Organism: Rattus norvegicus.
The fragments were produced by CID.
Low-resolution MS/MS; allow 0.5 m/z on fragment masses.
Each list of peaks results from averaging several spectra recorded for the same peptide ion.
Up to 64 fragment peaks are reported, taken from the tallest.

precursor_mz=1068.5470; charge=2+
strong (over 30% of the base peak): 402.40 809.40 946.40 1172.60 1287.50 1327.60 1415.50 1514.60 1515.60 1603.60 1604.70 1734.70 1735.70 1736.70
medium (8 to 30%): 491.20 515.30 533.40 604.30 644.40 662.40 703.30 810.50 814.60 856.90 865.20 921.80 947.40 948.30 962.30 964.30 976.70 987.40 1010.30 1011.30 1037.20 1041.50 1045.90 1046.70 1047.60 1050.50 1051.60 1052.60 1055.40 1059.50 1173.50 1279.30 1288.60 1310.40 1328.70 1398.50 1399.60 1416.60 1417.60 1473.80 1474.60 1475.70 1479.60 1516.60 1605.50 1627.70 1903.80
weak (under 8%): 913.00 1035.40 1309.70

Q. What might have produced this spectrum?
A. YMLTIVQDILHFEMPASK
Estimated confidence: 99%

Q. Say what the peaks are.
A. 402.40 [y4+], 491.20 [b4-H2O+], 533.40 [y5+], 604.30 [b5-H2O+], 644.40 [y11++], 662.40 [y6+], 703.30 [b6-H2O+], 809.40 [y7+], 810.50 [y7+ isotope], 814.60 [y14++], 865.20 [y15++], 946.40 [y8+], 964.30 [b8+], 1041.50 [y9-H2O+], 1172.60 [y10+], 1287.50 [y11+], 1288.60 [y11+ isotope], 1309.70 [b11-H2O+], 1327.60 [b11+], 1328.70 [b11+ isotope], 1398.50 [y12-NH3+], 1399.60 [y12-NH3+ isotope], 1415.50 [y12+], 1416.60 [y12+ isotope], 1474.60 [b12+], 1475.70 [b12+ isotope], 1514.60 [y13+], 1515.60 [y13+ isotope], 1603.60 [b13+], 1604.70 [b13+ isotope], 1627.70 [y14+], 1734.70 [b14+], 1735.70 [b14+ isotope]

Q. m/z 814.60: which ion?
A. The peak at m/z 814.60 is the ion y14++, which here means the last 14 residues (IVQDILHFEMPASK), charge 2+.

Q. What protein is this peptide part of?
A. Microsomal triglyceride transfer protein large subunit (Mttp, D4A1W8), residues 574 to 591.

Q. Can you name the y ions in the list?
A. y4, y5, y6, y7, y8, y10, y11, y12, y13, y14 and y15.